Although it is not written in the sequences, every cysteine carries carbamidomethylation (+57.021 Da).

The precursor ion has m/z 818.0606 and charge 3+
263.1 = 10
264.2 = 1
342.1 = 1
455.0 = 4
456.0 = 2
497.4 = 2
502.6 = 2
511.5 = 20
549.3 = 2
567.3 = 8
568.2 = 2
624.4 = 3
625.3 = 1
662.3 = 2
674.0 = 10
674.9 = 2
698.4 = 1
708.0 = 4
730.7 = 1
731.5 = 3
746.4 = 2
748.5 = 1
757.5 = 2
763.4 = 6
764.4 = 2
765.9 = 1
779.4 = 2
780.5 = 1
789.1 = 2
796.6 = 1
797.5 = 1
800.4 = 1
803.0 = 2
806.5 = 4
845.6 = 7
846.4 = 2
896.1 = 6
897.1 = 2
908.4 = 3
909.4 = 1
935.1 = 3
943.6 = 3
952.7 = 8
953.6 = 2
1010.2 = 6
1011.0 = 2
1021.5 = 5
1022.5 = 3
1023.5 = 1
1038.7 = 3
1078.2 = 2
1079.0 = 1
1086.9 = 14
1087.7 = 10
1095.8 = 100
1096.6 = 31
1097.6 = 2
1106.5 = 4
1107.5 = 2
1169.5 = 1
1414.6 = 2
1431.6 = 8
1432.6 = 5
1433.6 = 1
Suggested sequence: NRAPQPDELPEVDN(deam)LTLDGNPF, 95%
Mods: deamidation on N14
Formula: C106H162N28O39
Calculated mass: 2451.1554 Da
Share of listed intensity explained: 70%
Protein: Monocyte differentiation antigen CD14 (CD14, P08571)
Position in protein: 310-331
Order not fixed by the main ion series: N1-Q5, P6-E8, P10-E11, N14-L15, P21-F22
Peak assignments: 263.1: y2; 662.3: y6; 763.4: y7; 1106.5: y10; 1431.6: y13; 567.3: b5; 908.4: b8; 455.0: b8++; 1021.5: b9; 511.5: b9++; 624.4: b11++; 674.0: b12++; 731.5: b13++; 845.6: b15++; 896.1: b16++; 952.7: b17++; 1010.2: b18++; 1038.7: b19++; 1095.8: b20++; 1086.9: b20-H2O++ or b20-NH3++; 568.2: b5 isotope; 764.4: y7 isotope; 909.4: b8 isotope; 1022.5: b9 isotope; 1107.5: y10 isotope; 1432.6: y13 isotope

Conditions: The sample analysed here came from Homo sapiens. Conditions of this sample: method: Orbitrap Fusion Lumos, chymotrypsin digest, CID. Cleavage enzyme: chymotrypsin. MS/MS fragmentation: CID. Fragments were measured at unit resolution, so match them within 0.5 m/z.